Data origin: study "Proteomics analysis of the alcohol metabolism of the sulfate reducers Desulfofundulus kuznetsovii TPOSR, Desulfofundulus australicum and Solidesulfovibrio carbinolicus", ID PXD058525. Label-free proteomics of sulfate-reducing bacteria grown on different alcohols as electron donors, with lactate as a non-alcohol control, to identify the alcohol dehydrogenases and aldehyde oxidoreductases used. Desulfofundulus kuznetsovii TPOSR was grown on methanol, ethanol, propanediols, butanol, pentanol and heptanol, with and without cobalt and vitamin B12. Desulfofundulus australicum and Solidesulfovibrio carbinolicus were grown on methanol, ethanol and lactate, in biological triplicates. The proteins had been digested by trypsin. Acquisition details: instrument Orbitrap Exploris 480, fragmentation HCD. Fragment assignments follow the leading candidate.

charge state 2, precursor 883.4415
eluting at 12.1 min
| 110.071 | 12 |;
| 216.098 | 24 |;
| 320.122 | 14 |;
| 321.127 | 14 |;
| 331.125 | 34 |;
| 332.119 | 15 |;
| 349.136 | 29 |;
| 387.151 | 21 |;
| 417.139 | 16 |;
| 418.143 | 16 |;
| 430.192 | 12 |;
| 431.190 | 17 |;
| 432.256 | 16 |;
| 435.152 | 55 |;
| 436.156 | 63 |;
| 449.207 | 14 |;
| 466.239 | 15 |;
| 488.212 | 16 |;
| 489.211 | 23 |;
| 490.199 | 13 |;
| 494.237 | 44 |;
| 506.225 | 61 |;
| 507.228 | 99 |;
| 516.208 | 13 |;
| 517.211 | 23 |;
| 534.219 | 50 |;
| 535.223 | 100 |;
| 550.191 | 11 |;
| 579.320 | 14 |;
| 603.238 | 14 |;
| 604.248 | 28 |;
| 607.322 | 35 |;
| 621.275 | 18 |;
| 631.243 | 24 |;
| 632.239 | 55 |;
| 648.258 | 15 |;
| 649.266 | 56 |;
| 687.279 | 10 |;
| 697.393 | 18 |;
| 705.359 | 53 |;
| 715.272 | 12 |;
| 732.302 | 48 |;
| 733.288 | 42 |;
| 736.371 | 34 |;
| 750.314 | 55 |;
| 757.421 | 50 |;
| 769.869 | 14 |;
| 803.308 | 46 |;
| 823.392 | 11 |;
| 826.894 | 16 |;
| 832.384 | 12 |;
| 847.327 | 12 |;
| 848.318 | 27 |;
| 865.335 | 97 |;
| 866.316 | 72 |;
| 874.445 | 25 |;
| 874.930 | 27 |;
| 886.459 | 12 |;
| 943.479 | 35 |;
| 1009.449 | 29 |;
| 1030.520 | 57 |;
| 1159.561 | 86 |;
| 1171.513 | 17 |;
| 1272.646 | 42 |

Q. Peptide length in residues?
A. 16 residues in total.

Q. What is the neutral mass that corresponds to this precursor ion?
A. 1764.868 Da, from (m/z − 1.00728) × 2.

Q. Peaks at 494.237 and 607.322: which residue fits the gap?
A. The gap amounts to 113.085; the matching residue is leucine or isoleucine (L/I) at residue mass 113.084.

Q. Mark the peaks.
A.
* 432.256 = y_4
* 757.421 = y_7 +PVE
* 886.459 = y_8 +E
* 943.479 = y_9 +G
* 1030.520 = y_10 +S
* 1159.561 = y_11 +E
* 1272.646 = y_12 +L
* 705.359 = y_13++ +H
* 769.869 = y_14++ +E
* 826.894 = y_15++ +N
* 494.237 = b_4
* 607.322 = b_5 +L
* 736.371 = b_6 +E
* 823.392 = b_7 +S
* 1009.449 = b_9 +GE
* 466.239 = a_4
* 874.445 = prec-H2O++
* 874.930 = prec-NH3++
* 110.071 = H immonium

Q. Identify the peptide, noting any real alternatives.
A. LNEHLESGEPVEGTVR [0.99]

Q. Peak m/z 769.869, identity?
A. At m/z 769.869 the ion is y_14++, which denotes the last 14 residues (EHLESGEPVEGTVR), charge 2+.

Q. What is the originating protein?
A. 4-hydroxy-3-methylbut-2-enyl diphosphate reductase (ispH, A0A1M6HHQ0, Desulfofundulus thermosubterraneus), residues 425 to 440.

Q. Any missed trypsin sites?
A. Count: 0.

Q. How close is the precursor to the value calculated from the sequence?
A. Calculated m/z 883.4394 implies an error of +2.4 ppm.